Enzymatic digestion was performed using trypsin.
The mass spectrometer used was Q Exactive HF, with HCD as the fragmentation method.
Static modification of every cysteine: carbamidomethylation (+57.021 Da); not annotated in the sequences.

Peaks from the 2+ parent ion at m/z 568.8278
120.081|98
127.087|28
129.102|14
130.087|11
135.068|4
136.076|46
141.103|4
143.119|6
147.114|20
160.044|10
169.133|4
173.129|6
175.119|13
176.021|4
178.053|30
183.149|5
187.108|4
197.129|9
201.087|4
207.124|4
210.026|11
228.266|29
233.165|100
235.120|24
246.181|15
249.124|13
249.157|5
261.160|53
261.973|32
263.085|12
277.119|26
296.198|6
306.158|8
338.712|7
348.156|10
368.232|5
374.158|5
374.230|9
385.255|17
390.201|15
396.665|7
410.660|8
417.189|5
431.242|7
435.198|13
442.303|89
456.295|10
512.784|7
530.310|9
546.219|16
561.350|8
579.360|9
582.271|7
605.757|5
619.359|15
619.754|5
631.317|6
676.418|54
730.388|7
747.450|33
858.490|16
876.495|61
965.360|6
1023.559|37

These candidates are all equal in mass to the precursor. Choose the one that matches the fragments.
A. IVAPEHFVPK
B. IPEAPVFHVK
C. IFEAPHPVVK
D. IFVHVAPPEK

Which one? C, IFEAPHPVVK. Matches (b and y ions) = 2 for A, 4 for B, 12 for C and 4 for D.

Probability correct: 99%
What each peak is: imm(F) 120.081 | y1-H2O 129.102 | y1-NH3 130.087 | y1 147.114 | int(PV-CO) 169.133 | int(PV) 197.129 | int(EA) 201.087 | int(PH-CO) 207.124 | a2 233.165 | int(PH) 235.120 | y2 246.181 | int(FE-CO) 249.124 | b2 261.160 | int(FE) 277.119 | int(PVV) 296.198 | int(APH) 306.158 | y6^2 338.712 | int(FEA) 348.156 | y7^2 374.230 | b3 390.201 | int(PHPV) 431.242 | int(EAPH) 435.198 | y4 442.303 | int(PHPVV) 530.310 | y5 579.360 | y6 676.418 | y7 747.450 | y8-H2O 858.490 | y8 876.495 | y9 1023.559